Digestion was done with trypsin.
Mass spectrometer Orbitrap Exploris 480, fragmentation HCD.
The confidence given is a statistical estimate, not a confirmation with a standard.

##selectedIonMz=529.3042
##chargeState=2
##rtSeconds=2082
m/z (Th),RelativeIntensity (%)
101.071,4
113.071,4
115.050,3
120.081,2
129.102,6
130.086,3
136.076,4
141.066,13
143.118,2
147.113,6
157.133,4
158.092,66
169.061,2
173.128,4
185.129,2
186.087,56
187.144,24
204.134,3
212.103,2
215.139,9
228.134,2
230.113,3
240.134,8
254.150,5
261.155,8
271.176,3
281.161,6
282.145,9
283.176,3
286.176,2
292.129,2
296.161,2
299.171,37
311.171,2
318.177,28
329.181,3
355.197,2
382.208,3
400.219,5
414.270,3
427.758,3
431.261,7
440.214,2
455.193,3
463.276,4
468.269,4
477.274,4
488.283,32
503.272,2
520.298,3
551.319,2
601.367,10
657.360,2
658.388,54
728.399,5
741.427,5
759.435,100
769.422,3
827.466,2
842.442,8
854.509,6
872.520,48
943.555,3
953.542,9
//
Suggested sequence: NALTGLGIGGGK 0.99
Modified residues: none; Calculated mass: 1056.5928 Da; Precursor mass error: +1.0 ppm; Bond coverage: 11 of 11; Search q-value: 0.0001; Order not fixed by the main ion series: none
Interpreted peaks: y9 (759.435) | a2 (158.092) | b2 (186.087) | y8 (658.388) | y10 (872.520) | b3 (299.171) | y6 (488.283) | y4 (318.177) | LT-CO internal (187.144) | y7 (601.367) | b3-NH3 (282.145) | LT internal (215.139) | y3 (261.155) | y5 (431.261) | y10-H2O (854.509) | y1 (147.113) | b3-H2O (281.161) | y1-H2O (129.102) | y9-H2O (741.427) | b4 (400.219) | AL-CO internal (157.133) | y11-H2O^2 (463.276) | a3 (271.176) | y10-H2O^2 (427.758) | y11 (943.555) | precursor-H2O^2 (520.298) | GG internal (115.050) | y2 (204.134) | y1-NH3 (130.086) | TGLG internal (329.181) | b4-H2O (382.208) | GLG internal (228.134) | AL internal (185.129) | b2-NH3 (169.061) | b5-NH3 (440.214) | ALT internal (286.176)